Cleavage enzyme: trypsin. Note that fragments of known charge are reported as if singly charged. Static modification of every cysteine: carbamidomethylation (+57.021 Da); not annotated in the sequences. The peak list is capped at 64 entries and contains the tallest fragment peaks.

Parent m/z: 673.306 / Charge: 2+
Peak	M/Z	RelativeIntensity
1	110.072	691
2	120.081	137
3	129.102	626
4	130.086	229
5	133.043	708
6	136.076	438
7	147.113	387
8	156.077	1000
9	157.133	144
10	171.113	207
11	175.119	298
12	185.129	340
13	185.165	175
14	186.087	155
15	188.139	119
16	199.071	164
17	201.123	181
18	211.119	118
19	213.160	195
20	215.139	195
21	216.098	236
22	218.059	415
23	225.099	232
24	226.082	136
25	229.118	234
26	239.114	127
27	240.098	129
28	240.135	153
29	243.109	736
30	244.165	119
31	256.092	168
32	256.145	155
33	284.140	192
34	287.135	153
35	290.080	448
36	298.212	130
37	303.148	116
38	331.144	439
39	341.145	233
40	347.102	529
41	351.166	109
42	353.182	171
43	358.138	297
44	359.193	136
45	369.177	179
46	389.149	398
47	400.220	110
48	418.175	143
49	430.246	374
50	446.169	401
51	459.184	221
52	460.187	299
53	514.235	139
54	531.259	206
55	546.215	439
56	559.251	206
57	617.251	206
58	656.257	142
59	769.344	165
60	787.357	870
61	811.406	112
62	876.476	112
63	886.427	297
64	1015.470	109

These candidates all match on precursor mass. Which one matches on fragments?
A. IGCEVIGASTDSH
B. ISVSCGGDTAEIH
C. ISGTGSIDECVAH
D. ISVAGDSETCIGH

Option A. How many b and y ions match? 13 for A, 2 for B, 3 for C and 2 for D.

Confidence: 0.99
Peaks accounted for: Imm-H (110.07), Imm-C(cam) (133.04), y1 (156.08), b2 (171.11), GAS internal (216.10), y2-H2O (225.10), y2 (243.11), a3 (303.15), b3 (331.14), GCE internal (347.10), y3 (358.14), CEV internal (389.15), GCEV internal (446.17), y4 (459.18), b4 (460.19), a5 (531.26), y5 (546.22), b5 (559.25), y6 (617.25), y7-H2O (656.26), y8-H2O (769.34), y8 (787.36), y9 (886.43), y10 (1015.47)